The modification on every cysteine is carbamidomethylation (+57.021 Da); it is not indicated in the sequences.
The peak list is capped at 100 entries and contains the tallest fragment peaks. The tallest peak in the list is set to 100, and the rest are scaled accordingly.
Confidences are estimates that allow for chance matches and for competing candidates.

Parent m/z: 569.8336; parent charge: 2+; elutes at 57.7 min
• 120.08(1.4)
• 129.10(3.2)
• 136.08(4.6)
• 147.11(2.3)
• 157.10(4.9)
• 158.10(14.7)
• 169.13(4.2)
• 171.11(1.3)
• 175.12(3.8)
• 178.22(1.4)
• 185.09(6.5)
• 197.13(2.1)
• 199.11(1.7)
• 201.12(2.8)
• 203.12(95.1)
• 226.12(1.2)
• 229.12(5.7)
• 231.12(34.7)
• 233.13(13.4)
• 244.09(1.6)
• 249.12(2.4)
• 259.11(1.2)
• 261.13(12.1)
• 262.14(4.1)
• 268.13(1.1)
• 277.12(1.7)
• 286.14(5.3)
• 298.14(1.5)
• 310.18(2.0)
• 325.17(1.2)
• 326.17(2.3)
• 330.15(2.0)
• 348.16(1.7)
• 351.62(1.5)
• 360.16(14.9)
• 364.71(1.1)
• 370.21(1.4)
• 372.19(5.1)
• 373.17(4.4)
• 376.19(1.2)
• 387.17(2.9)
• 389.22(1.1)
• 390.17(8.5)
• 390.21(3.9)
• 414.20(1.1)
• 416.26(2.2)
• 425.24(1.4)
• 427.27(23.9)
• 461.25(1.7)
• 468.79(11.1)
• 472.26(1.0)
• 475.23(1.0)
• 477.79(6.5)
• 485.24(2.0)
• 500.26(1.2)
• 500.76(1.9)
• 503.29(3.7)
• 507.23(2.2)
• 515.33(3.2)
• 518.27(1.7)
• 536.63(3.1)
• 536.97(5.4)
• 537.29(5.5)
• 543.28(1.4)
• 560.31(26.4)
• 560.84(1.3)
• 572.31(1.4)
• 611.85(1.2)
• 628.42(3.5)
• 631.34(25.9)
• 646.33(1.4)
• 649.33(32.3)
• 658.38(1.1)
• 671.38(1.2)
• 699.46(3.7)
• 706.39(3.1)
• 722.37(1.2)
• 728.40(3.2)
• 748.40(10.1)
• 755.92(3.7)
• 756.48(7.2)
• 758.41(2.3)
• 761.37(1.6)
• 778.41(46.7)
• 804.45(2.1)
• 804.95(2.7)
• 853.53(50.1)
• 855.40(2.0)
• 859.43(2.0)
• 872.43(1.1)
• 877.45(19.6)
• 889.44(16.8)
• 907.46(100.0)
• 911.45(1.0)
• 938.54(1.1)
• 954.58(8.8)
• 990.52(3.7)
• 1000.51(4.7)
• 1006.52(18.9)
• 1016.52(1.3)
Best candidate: SPTPGALVQLR, confident, 99%
Modifications: none
Calculated monoisotopic mass: 1137.6506 Da
Share of listed intensity explained: 18%
Bond coverage: 8 of 10
Observed mass: 1137.653 Da
Specificity: one end was not made by the enzyme
Fragment annotation: 157.10 is a2, 175.12 is y1, 185.09 is b2, 268.13 is b3-H2O, 286.14 is b3, 416.26 is y3, 427.27 is y8^2, 468.79 is y9-H2O^2, 477.79 is y9^2, 515.33 is y4, 628.42 is y5, 699.46 is y6, 756.48 is y7, 853.53 is y8, 954.58 is y9

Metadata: Peptides were produced with trypsin as the protease. The instrument in this experiment was Orbitrap Fusion Lumos; ions were fragmented by HCD.